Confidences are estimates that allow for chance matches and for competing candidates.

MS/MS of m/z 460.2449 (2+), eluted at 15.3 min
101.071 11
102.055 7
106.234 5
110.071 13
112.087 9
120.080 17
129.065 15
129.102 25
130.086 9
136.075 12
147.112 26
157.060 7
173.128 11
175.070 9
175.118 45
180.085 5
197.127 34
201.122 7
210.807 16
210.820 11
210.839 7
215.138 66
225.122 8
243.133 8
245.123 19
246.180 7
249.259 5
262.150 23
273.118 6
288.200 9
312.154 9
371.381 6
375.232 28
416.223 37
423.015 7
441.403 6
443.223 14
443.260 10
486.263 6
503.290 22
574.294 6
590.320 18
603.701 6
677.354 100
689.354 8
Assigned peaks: 101.071 (imm Q); 102.055 (a1+); 112.087 (imm R-NH3); 157.060 (internal SS-H2O); 173.128 (internal IS-CO); 175.070 (internal SS); 175.118 (y1+); 201.122 (internal IS); 215.138 (a2+); 225.122 (b2-H2O+); 243.133 (b2+); 245.123 (y2-NH3+); 262.150 (y2+); 312.154 (b3-H2O+); 375.232 (y3+); 486.263 (y4-NH3+); 503.290 (y4+); 590.320 (y5+); 677.354 (y6+)
Best hit: EISSQISR (0.99)
Mass error: -2.0 ppm; Explained intensity: 56%; Backbone bonds with an ion: 6 of 7; Stretches of unproven order: E1-I2

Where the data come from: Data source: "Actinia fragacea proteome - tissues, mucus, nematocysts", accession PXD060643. Organism of origin: Actinia fragacea. The sample: extract: SDT buffer protein extract, trypsin digest. Protease for the digest: trypsin. MS used: Q Exactive HF.